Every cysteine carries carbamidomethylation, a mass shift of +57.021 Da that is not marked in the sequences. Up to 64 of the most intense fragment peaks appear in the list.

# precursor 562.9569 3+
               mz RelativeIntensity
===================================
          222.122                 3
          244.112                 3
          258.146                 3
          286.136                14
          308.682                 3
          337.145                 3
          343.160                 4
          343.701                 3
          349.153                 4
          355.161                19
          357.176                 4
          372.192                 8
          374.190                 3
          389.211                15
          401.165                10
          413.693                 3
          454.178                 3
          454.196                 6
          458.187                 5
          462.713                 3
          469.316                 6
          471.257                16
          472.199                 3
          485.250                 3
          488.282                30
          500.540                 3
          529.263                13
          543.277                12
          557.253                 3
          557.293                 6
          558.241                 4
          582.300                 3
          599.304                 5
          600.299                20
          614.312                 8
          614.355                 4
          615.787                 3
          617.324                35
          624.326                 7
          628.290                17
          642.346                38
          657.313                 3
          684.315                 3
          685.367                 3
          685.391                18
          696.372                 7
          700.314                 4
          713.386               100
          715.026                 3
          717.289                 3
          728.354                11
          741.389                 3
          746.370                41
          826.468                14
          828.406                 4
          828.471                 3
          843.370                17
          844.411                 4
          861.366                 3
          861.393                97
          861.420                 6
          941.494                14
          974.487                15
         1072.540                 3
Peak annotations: 389.211 (y3+ +NQK); 488.282 (y4+ +V); 617.324 (y5+ +E); 746.370 (y6+ +E); 861.393 (y7+ +D); 974.487 (y8+ +I); 543.277 (b5+); 642.346 (b6+ +V); 713.386 (b7+ +A); 826.468 (b8+ +I); 941.494 (b9+ +D); 471.257 (b9++); 600.299 (b11++ +EE); 258.146 (y2-NH3+); 372.192 (y3-NH3+); 599.304 (y5-H2O+); 728.354 (y6-H2O+); 843.370 (y7-H2O+); 624.326 (b6-H2O+); 614.355 (a6+); 685.391 (a7+); 343.160 (internal EVN); 401.165 (internal EDGV)
Putative IDs:
#1 IKEDGVAIDEEVNQK, probability 0.99
Modified residues: none
Formula: C71H119N19O28
Calculated mass: 1685.8472 Da
Mass error: +1.0 ppm
Intensity explained: 72%
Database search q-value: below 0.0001
Protein: Multifunctional fusion protein (secDF, Q5I6C2)
Residues: 755-769
Protein's organism: Flavobacterium johnsoniae
Observed mass: 1685.849 Da
Order not fixed by the main ion series: I1-G5, N13-K15

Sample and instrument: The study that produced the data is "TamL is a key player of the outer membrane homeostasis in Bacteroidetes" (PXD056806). The specimen is from Flavobacterium johnsoniae. Conditions of this sample: medium: CYE medium. Proteins were cut into peptides with trypsin. Instrument = timsTOF Pro.